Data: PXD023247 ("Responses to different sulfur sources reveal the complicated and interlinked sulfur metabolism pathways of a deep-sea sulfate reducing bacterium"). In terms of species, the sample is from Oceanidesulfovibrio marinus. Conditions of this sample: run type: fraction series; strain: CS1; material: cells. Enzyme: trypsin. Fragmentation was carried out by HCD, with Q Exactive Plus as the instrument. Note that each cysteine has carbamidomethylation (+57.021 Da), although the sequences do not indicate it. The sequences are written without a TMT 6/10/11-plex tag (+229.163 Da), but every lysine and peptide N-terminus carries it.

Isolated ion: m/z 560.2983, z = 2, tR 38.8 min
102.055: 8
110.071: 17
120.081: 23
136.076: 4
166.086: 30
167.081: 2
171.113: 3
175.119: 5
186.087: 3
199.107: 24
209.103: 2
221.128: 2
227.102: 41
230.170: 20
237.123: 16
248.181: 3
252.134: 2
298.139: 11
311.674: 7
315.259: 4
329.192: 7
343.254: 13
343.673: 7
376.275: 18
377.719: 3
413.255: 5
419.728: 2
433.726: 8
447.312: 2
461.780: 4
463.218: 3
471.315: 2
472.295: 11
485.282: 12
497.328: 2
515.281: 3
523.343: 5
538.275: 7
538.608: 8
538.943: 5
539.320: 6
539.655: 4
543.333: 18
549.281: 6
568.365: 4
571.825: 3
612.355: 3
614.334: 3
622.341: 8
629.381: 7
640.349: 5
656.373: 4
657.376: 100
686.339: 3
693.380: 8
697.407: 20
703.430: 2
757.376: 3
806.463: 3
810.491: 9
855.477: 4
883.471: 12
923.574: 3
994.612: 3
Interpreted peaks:
* 102.055 = E immonium
* 120.081 = F immonium
* 166.086 = y1
* 230.170 = whole tag
* 237.123 = y2
* 298.139 = internal PEA
* 315.259 = a1
* 343.254 = b1
* 463.218 = y4
* 472.295 = b2
* 543.333 = b3
* 629.381 = a4
* 640.349 = b4-NH3
* 657.376 = b4
* 855.477 = a6
* 883.471 = b6
Suggested sequence: LEANPEAF (confidence 0.99)
Chemical formula: C48[13C]4H79N10[15N]O16
Monoisotopic mass: 1118.5811 Da
Share of listed intensity explained: 48%
Bond coverage: 6 of 7
Protein: Phosphate ABC transporter substrate-binding protein (DQK91_08895, A0A6P1ZLP6)
Residues: 235-242
Protein's organism: Oceanidesulfovibrio marinus
Order taken from the database: P5-E6